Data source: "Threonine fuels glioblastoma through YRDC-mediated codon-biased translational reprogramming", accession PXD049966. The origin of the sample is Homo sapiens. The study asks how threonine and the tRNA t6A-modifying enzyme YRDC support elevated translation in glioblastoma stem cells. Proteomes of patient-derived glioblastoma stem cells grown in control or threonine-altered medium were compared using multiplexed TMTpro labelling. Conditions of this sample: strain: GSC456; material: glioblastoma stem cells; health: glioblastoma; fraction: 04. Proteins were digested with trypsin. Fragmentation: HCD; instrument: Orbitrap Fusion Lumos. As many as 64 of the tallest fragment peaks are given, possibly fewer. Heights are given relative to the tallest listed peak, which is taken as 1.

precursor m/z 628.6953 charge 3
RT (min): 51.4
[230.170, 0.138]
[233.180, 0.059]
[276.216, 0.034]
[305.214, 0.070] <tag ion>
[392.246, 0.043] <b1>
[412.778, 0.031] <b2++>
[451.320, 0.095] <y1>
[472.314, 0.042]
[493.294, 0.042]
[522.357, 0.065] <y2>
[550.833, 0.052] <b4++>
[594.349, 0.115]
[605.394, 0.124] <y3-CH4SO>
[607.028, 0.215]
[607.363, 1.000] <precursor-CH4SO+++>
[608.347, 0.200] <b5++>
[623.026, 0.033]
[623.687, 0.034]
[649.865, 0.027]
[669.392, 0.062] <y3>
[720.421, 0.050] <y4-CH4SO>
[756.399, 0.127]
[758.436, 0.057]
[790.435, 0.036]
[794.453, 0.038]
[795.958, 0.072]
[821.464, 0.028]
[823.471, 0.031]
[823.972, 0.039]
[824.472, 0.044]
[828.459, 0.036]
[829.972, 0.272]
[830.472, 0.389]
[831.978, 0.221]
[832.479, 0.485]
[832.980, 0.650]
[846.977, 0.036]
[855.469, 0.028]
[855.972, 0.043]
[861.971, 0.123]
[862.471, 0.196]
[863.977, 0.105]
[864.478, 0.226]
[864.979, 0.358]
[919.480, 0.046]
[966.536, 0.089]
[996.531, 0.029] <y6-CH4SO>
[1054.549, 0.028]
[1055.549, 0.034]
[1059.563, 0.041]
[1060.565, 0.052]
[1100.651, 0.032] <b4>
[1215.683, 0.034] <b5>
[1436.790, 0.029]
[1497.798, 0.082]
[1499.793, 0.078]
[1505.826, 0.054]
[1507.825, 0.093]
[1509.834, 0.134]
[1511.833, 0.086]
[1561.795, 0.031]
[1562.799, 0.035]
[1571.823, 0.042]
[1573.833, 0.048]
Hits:
#1 [TMTpro]-SK[TMTpro]FEDM[Oxidation]AK[TMTpro], probability 0.90
Elemental formula: C65[13C]21H141N13[15N]6O24S
Calculated monoisotopic mass: 1883.0644 Da
Backbone bonds with an ion: 6 of 7
Protein match: High mobility group protein B2 (HMGB2, P26583)
Position in protein: 58-65
Species: Homo sapiens
Measured neutral mass: 1883.064 Da
Order taken from the database: F3-E4